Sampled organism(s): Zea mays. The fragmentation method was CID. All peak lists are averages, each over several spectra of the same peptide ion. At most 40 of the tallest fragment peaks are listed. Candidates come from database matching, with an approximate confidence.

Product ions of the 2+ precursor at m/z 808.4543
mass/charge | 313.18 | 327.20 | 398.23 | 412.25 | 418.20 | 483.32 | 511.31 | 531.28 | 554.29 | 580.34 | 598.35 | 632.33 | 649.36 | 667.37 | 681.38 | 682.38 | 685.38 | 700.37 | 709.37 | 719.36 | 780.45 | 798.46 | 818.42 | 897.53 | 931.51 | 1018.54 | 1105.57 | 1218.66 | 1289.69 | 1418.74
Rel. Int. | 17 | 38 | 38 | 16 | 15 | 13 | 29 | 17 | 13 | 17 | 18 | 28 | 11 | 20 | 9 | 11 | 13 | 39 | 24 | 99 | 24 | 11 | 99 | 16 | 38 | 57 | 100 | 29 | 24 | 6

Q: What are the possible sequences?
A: VVQALSSLVSTLQDR (near certain)

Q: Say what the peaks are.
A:
- 418.20: y3
- 531.28: y4
- 632.33: y5
- 719.36: y6
- 818.42: y7
- 931.51: y8
- 1018.54: y9
- 1105.57: y10
- 1218.66: y11
- 1289.69: y12
- 709.37: y13^2+
- 327.20: b3
- 398.23: b4
- 511.31: b5
- 598.35: b6
- 685.38: b7
- 798.46: b8
- 897.53: b9
- 700.37: y13-18^2+
- 580.34: b6-18
- 667.37: b7-18
- 780.45: b8-18
- 483.32: a5
- 313.18: int. QAL
- 412.25: int. VQAL